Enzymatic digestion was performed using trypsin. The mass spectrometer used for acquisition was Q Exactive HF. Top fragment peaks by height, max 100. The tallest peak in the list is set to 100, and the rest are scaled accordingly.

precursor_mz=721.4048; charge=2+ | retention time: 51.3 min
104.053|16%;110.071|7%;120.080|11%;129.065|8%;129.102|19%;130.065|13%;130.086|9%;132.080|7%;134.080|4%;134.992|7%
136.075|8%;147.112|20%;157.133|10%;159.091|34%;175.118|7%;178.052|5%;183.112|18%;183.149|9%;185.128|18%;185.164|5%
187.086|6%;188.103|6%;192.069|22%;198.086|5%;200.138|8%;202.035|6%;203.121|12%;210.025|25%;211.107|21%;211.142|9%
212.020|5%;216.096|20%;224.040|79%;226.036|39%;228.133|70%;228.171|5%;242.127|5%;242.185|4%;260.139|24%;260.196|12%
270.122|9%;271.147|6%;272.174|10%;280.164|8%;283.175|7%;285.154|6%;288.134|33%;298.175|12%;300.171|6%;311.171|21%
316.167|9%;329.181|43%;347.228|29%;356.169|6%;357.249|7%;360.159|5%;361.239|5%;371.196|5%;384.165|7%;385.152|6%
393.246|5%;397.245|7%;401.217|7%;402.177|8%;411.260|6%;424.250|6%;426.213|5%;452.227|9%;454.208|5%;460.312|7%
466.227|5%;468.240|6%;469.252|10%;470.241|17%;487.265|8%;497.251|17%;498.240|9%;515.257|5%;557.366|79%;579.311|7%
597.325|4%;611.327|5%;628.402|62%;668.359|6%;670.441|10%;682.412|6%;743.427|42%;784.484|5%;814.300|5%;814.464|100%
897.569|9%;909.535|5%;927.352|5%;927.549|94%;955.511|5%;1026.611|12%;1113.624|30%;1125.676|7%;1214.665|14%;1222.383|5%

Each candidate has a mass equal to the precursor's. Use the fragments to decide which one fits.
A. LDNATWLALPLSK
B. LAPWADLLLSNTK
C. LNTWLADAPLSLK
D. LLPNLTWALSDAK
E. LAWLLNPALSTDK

(C)

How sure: 99%
Fragment matches:
* 129.102 = y1-H2O+
* 130.086 = y1-NH3+
* 147.112 = y1+
* 157.133 = int LA-CO
* 159.091 = Imm-W
* 183.149 = int PL-CO
* 185.128 = int LA
* 188.103 = int NT-CO
* 198.086 = int NT-H2O
* 200.138 = a2+
* 211.107 = b2-NH3+
* 211.142 = int PL
* 216.096 = int NT
* 228.133 = b2+
* 242.185 = y2-H2O+
* 260.139 = int TW-CO
* 260.196 = y2+
* 270.122 = int TW-H2O
* 272.174 = int WL-CO
* 280.164 = int PLS-H2O
* 288.134 = int TW
* 298.175 = int PLS
* 300.171 = int WL
* 311.171 = b3-H2O+
* 329.181 = b3+
* 347.228 = y3+
* 384.165 = int NTW-H2O
* 401.217 = int TWL
* 402.177 = int NTW
* 411.260 = int PLSL
* 460.312 = y4+
* 487.265 = a4+
* 497.251 = b4-H2O+
* 515.257 = b4+
* 557.366 = y5+
* 628.402 = y6+
* 743.427 = y7+
* 814.464 = y8+
* 909.535 = y9-H2O+
* 927.549 = y9+
* 1113.624 = y10+
* 1214.665 = y11+